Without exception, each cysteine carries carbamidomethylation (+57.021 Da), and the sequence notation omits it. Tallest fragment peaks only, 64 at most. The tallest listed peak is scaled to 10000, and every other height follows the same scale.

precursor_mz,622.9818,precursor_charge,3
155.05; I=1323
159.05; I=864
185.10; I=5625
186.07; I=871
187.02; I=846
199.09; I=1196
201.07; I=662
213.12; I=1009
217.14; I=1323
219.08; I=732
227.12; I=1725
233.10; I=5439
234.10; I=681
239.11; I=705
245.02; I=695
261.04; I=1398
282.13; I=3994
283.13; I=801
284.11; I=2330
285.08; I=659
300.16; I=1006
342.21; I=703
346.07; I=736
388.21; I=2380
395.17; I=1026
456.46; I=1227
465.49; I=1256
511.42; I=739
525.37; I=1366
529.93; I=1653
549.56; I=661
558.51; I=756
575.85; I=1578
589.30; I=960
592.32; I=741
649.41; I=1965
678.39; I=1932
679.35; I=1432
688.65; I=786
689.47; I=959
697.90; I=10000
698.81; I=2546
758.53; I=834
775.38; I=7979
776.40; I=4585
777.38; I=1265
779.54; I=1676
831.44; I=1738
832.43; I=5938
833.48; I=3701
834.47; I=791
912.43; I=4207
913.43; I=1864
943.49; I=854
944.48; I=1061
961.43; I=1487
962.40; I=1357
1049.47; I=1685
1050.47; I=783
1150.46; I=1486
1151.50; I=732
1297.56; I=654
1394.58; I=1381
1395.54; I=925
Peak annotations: 185.10 -> y1 +R[+10.0083], 589.30 -> y4 +QFE, 775.38 -> y5 +W, 388.21 -> y5++, 912.43 -> y6 +H, 1049.47 -> y7 +H, 525.37 -> y7++, 1150.46 -> y8 +T, 575.85 -> y8++, 1297.56 -> y9 +F, 649.41 -> y9++, 1394.58 -> y10 +P, 697.90 -> y10++, 465.49 -> y10+++, 779.54 -> y11++ +Y, 213.12 -> b2 +VL, 282.13 -> a3, 159.05 -> immonium W, 776.40 -> y5 iso1, 913.43 -> y6 iso1, 1050.47 -> y7 iso1, 1151.50 -> y8 iso1, 1395.54 -> y10 iso1
ID: VLPYPFTHHWQFER[+10.0083]
ID confidence: 99%
Next best: none close
Chemical formula: C85[13C]6H121N19[15N]4O20; Calculated monoisotopic mass: 1865.9241 Da; Explained intensity: 51%; Bond coverage: 10 of 13; Protein match: U3 small nucleolar RNA-associated protein 14 homolog A (UTP14A, Q9BVJ6); Observed mass: 1865.924 Da

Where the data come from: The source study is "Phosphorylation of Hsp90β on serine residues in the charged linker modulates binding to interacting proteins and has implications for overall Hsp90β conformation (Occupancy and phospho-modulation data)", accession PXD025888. Sample species: Homo sapiens. Note that the instrument was Orbitrap Fusion. Low-resolution MS/MS; allow 0.5 m/z on fragment masses.